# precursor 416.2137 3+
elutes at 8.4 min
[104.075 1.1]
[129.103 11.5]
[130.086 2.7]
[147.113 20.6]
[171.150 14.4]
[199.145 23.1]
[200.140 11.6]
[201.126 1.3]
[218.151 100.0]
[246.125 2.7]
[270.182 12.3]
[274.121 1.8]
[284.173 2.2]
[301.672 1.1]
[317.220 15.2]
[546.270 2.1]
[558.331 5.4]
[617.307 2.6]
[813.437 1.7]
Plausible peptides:
  GTM(+15.99)KPVAFDHK, probable, 90%
Chemical formula: C55H87N15O16S
Precursor mass error: +1.3 ppm
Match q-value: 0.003
Observed mass: 1245.619 Da
Marked peaks: 129.103: y_1-H2O, 130.086: y_1-NH3, 147.113: y_1, 284.173: y_2, 546.270: y_4, 617.307: y_5, 813.437: y_7

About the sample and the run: Species in the dataset: Nitratidesulfovibrio vulgaris str. Hildenborough and Methanococcus maripaludis S2. Sample details: material: whole cells; medium: CCMA medium, anaerobic, 37 °C; time: stationary phase. The digest was prepared with trypsin. Peptides were fragmented with HCD and the spectra were recorded on Orbitrap Exploris 480.